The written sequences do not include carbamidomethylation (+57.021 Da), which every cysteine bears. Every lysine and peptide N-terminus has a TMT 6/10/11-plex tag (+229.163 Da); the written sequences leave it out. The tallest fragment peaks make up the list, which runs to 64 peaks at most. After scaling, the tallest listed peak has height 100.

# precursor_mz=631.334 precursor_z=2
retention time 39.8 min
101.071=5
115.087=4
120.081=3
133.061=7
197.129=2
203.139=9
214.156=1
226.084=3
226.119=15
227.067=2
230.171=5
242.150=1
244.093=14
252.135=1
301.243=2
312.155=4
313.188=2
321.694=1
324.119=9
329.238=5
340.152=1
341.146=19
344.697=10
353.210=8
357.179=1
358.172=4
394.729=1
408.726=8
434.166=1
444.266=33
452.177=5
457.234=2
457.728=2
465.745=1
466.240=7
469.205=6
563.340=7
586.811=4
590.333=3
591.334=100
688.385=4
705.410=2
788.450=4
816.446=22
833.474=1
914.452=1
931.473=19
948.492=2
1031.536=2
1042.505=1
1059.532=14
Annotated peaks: y2 +LA at 203.139, b1 +V at 329.238, b2 +D at 444.266, b3 +F at 591.334, b4 +P at 688.385, b5 +Q at 816.446, b6 +D at 931.473, b7 +Q at 1059.532, y3-H2O at 313.188, b6-NH3 at 914.452, b7-NH3 at 1042.505, a1 at 301.243, a3 at 563.340, a5 at 788.450, a7 at 1031.536, internal-QL-CO at 214.156, internal-PQ at 226.119, internal-QL at 242.150, internal-QD at 244.093, internal-PQD at 341.146, internal-DQL at 357.179, internal-PQDQ at 469.205, imm(Q) at 101.071, imm(F) at 120.081, tag ion at 230.171
Assignment: VDFPQDQLA
Chance of being right: 0.99
Alternatives: none
Mods: only the fixed ones
Intensity explained: 76%
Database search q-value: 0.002
Protein: Malate dehydrogenase, mitochondrial (Mdh2, P08249)
Location: 216-224
Specificity: one end was not made by the enzyme
Residues the ladder does not order: L8-A9

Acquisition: Sample source (organism): Mus musculus. Sample conditions: material: brain; tmt mix: wobbler and wild type; fraction: 5. Digested with trypsin. Instrument of acquisition: Q Exactive.